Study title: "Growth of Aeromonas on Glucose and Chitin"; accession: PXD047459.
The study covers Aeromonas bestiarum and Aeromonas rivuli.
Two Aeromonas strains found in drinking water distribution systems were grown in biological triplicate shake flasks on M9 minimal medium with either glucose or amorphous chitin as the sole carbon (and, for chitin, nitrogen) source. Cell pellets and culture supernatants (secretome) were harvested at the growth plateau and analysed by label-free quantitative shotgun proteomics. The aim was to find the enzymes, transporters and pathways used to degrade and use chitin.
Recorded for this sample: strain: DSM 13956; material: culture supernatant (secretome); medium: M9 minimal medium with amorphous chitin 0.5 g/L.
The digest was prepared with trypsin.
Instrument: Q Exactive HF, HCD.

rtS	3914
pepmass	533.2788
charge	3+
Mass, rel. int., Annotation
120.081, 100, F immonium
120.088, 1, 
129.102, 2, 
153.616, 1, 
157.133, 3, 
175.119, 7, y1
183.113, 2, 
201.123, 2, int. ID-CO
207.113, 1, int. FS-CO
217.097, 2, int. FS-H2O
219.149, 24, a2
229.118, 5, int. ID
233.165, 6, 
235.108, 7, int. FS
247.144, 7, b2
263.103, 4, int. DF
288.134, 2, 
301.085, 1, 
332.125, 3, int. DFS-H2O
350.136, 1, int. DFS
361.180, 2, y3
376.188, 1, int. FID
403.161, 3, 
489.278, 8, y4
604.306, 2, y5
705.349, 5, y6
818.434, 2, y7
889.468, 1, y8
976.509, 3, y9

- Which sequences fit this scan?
  VFIDFSAITDKGER (confidence 99%)